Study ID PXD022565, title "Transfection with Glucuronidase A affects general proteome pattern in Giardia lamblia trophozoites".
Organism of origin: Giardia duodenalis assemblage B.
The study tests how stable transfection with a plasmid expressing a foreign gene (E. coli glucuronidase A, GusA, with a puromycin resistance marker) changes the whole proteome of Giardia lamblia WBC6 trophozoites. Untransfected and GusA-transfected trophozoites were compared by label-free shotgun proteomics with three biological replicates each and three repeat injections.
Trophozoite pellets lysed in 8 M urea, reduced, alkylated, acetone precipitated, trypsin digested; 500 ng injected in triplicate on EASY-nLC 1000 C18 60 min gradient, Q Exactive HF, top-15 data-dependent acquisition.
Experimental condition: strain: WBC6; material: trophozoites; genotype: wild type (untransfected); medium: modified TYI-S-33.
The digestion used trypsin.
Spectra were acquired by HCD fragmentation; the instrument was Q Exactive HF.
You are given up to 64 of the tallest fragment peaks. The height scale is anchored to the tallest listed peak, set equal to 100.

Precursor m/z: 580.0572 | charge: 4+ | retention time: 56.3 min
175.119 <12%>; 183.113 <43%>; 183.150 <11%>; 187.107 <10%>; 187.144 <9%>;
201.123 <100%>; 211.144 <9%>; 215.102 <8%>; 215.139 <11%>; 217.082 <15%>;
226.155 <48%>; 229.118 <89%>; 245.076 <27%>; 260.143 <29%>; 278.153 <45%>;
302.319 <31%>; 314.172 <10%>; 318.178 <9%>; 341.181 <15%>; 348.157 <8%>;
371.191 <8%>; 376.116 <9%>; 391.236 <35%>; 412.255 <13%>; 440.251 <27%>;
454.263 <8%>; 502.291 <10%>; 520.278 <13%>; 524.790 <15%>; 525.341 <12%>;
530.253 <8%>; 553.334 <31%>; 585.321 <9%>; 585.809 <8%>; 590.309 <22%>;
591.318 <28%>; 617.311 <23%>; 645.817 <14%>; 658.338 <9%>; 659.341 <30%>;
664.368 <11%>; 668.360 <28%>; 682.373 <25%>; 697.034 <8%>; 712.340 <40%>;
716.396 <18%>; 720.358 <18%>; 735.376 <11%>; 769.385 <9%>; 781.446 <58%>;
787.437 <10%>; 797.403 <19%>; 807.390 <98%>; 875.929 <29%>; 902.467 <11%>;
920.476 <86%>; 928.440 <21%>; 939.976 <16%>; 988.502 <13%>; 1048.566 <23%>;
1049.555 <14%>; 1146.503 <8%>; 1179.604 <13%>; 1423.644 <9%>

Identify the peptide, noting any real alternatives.
1) LDLPKDVLDEMKLSEAELMK (99%)

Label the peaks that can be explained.
183.150 LP-CO internal, 187.107 DV-CO internal, 201.123 a2+, 211.144 LP internal, 215.102 DV internal, 217.082 SE internal, 226.155 PK internal, 229.118 b2+, 245.076 DE internal, 260.143 y2-H2O+, 278.153 y2+, 314.172 AEL internal, 341.181 PKD internal, 376.116 DEM internal, 391.236 y3+, 440.251 PKDV internal, 454.263 DLPK internal, 520.278 y4+, 524.790 y9++, 553.334 PKDVL internal, 590.309 y10++, 591.318 y5+, 645.817 y11-H2O++, 659.341 y17+++, 664.368 b6-H2O+, 668.360 PKDVLD internal, 682.373 b6+, 697.034 y18+++, 712.340 y12++, 720.358 y6+, 735.376 y19+++, 781.446 b7+, 807.390 y7+, 875.929 y15++, 902.467 y8-H2O+, 920.476 y8+, 939.976 y16++, 988.502 y17++, 1048.566 y9+, 1179.604 y10+

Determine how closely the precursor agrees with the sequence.
Theory gives m/z 580.0562; the error is then +1.7 ppm.

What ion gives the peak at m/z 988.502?
m/z 988.502 is assigned as y17++, that is, the last 17 residues (PKDVLDEMKLSEAELMK), charge 2+.